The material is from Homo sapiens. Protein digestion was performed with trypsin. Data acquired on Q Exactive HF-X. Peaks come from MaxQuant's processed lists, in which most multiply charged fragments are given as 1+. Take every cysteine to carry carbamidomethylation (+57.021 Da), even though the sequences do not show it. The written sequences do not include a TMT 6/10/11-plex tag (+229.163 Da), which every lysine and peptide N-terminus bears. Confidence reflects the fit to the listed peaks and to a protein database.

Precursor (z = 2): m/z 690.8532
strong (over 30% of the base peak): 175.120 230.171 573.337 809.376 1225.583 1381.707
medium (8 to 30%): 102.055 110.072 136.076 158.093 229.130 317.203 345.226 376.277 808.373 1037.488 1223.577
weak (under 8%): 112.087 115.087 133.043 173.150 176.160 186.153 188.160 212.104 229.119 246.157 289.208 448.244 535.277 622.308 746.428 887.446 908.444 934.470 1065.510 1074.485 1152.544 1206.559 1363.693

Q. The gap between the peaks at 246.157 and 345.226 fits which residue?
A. The observed gap, 99.069, agrees with the residue mass of valine (V), 99.068.

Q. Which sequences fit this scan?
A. SMSSADVEVAR
Reliability: very strong, 99%
Other contenders: none found

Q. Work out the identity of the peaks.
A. [(230.171, "cleaved tag"), (175.120, "y1+"), (573.337, "y5+"), (808.373, "b6+"), (345.226, "y3+"), (317.203, "b1+"), (158.093, "y1-NH3+"), (229.130, "y2-NH3+"), (102.055, "E immonium"), (289.208, "a1+"), (448.244, "b2+"), (112.087, "R-NH3 immonium"), (535.277, "b3+"), (246.157, "y2+"), (622.308, "b4+")]

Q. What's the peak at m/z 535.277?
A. The peak at m/z 535.277 is assigned to b3+, which represents the first 3 residues (SMS), charge 1+.

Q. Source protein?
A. Isoform 5 of BAR/IMD domain-containing adapter protein 2 (BAIAP2, Q9UQB8-5), residues 509 to 519.

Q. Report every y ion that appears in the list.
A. y1, y2, y3 and y5.

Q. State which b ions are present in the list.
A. b1, b2, b3, b4 and b6.